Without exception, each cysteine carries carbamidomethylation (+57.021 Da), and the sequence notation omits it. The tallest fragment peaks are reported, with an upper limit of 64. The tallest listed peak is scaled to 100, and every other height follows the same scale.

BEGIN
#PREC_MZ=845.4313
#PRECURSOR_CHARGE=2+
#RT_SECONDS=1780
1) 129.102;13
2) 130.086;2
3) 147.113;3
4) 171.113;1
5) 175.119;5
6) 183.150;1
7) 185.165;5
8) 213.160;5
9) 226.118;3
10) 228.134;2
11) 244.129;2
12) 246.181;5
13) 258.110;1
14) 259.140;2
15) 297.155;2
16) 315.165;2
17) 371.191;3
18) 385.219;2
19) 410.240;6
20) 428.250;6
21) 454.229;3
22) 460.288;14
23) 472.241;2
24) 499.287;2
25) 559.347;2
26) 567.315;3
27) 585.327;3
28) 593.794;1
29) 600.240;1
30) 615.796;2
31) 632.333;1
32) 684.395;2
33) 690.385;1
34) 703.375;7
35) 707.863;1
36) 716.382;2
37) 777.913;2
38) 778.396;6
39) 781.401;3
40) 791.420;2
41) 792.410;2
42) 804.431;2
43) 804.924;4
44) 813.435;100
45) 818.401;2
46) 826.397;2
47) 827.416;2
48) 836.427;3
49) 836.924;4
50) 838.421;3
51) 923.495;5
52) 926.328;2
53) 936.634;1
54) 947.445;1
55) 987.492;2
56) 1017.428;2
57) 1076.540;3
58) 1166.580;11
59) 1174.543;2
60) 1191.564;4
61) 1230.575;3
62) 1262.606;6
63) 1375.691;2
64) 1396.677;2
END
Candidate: LVLNM[Oxidation]REDAGDLATR (prob. 0.99)
Modified residues: oxidation on M5 | Precursor mass error: -2.1 ppm | Observed mass: 1688.848 Da | Order taken from the database: L1-V2, L3-R6, G10-D11, L12-T14
Ions assigned:
175.119	y1+
185.165	a2+
213.160	b2+
259.140	y2-NH3+
460.288	y4+
615.796	b11++
632.333	y6+
703.375	y7+
813.435	precursor-CH4SO++
818.401	y8+
836.427	precursor-H2O++
836.924	precursor-NH3++
923.495	b8-CH4SO+
947.445	y9+
987.492	b8+
1166.580	b11-CH4SO+
1230.575	b11+
1396.677	b13-H2O+

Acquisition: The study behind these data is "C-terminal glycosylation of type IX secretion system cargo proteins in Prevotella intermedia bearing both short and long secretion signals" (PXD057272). The sample material stems from Prevotella intermedia ATCC 25611 = DSM 20706. Recorded for this sample: strain: ATCC 25611; medium: brain-heart infusion and tryptic soy broth with hemin, vitamin K and cysteine; time: 24 h growth. Proteolysis: trypsin. Tandem mass spectra were obtained on Orbitrap Fusion Lumos.